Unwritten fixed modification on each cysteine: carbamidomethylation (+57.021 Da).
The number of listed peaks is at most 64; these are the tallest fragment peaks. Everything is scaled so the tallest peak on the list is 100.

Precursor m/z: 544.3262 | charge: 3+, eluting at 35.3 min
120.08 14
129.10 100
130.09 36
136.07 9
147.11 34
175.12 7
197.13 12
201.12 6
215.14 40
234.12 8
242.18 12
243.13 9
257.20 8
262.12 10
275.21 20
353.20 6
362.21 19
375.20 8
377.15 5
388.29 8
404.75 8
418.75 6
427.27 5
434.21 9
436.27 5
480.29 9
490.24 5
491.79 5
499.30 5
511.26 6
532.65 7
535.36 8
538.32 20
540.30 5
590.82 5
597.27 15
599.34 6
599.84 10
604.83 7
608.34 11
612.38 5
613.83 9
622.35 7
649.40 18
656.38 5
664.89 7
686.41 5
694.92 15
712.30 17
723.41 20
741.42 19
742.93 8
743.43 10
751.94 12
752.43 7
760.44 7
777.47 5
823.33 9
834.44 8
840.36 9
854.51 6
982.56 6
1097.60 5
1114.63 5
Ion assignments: imm F 120.08; y1-H2O 129.10; y1-NH3 130.09; y1 147.11; a2 215.14; int NF-CO 234.12; int LK 242.18; b2 243.13; y2-H2O 257.20; int NF 262.12; y2 275.21; b6-H2O 2+ 362.21; int NFL 375.20; y3 388.29; b7-H2O 2+ 418.75; b4-H2O 480.29; b8 2+ 491.79; int VRKD 499.30; y4 535.36; precursor-H2O 3+ 538.32; b9-NH3 2+ 540.30; b10-NH3 2+ 613.83; b10 2+ 622.35; y5 649.40; y11-NH3 2+ 686.41; y11 2+ 694.92; b6-H2O 723.41; b6 741.42; b12 2+ 742.93; b12 2+ M+1 743.43; y6-NH3 760.44; y6 777.47; b7 854.51; b8 982.56
Assignment: ELVRKDLQNFLKK
Probability correct: 0.99
Modifications: none
Mass error: +0.1 ppm
Cleavages seen: 8 of 12
Species: Homo sapiens
Measured neutral mass: 1629.957 Da
Order taken from the database: E1-L2, V3-D6

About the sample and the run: Sample species: Homo sapiens. Sample conditions: material: urine; method: MStern blot, Q Exactive, 75 min gradient, DDA. The peptides result from digestion with trypsin. MS2 fragmentation method: HCD.